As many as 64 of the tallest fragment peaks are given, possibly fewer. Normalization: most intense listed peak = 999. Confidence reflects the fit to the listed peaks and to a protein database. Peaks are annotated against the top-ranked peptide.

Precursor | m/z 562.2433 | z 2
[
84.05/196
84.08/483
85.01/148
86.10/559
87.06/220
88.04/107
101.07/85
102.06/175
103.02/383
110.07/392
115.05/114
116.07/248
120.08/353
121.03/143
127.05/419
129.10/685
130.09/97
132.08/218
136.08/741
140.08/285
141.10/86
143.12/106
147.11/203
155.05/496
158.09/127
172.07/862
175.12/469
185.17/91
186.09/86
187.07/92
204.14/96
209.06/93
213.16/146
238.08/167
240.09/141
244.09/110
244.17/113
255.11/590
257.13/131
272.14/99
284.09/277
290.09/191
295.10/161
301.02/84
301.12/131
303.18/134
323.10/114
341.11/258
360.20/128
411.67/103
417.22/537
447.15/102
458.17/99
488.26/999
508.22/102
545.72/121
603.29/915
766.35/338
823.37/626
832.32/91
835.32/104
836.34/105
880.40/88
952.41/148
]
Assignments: 175.12 = y1+, 360.20 = y3+, 417.22 = y4+, 488.26 = y5+, 603.29 = y6+, 766.35 = y7+, 823.37 = y8+, 952.41 = y9+, 172.07 = b2+, 301.12 = b3+, 835.32 = b9+, 158.09 = y1-NH3+, 272.14 = y2-NH3+, 155.05 = b2-NH3+, 284.09 = b3-NH3+, 341.11 = b4-NH3+, 186.09 = int(AN), 187.07 = int(EG), 244.09 = int(NE), 84.05 = imm E-H2O, 87.06 = imm N, 88.04 = imm D, 102.06 = imm E, 136.08 = imm Y
Likeliest peptide: GNEGYDAGANR [99%]
Mods: none; Calculated monoisotopic mass: 1122.4690 Da; Intensity explained: 51%; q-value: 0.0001

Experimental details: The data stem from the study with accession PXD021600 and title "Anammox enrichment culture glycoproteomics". Organisms in this study: Candidatus Kuenenia stuttgartensis and Candidatus Brocadia sapporoensis. Sample conditions: material: enrichment culture biomass. Proteins were digested with trypsin. Measured on Q Exactive (HCD).